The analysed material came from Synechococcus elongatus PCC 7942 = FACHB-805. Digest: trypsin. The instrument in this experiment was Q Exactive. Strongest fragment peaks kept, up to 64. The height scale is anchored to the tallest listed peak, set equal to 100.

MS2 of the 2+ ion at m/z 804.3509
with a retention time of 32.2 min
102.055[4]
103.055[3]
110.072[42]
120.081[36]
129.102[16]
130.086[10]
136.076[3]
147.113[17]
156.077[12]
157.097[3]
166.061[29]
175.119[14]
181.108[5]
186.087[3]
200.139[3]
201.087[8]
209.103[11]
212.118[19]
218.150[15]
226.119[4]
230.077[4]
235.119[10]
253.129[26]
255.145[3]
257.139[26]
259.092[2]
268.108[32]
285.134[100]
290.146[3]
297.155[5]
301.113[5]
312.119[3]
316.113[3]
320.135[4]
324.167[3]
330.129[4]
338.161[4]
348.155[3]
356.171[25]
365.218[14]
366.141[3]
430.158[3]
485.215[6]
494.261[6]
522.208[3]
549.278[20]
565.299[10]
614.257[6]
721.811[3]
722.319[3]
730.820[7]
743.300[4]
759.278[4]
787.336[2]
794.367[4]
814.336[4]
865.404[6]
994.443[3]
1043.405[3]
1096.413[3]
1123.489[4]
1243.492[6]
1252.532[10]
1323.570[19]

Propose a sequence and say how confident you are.
FHAEEEANDAEFAK
Probability correct: 0.99

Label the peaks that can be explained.
b2 (285.13); immonium H (110.07); immonium F (120.08); a2 (257.14); b3 (356.17); y12 (1323.57); y1 (147.11); y1-H2O (129.10); y2 (218.15); y3 (365.22); int HA (209.10); y5 (565.30); y1-NH3 (130.09); y11 (1252.53); int AE (201.09); y13^2+ (730.82); b11 (1243.49); b4 (485.22); y8 (865.40); y4 (494.26); b5 (614.26); int HA-CO (181.11); int AND (301.11); b7 (814.34); y10 (1123.49); b6 (743.30); y7 (794.37); immonium E (102.06); int AEE (330.13); b3-H2O (338.16); int ND (230.08); int DAE (316.11); int EAND (430.16); int AN (186.09); y9 (994.44); int AEF (348.16); b9 (1043.41); y2-H2O (200.14); y13-H2O^2+ isotope (722.32); b9^2+ (522.21); y13-H2O^2+ (721.81); int AEE-H2O (312.12); int EE (259.09)

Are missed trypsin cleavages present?
None.

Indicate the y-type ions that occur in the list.
y1, y2, y3, y4, y5, y7, y8, y9, y10, y11, y12 and y13.

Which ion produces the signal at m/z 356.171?
At m/z 356.171: b3, corresponding to the first 3 residues (FHA), charge 1+.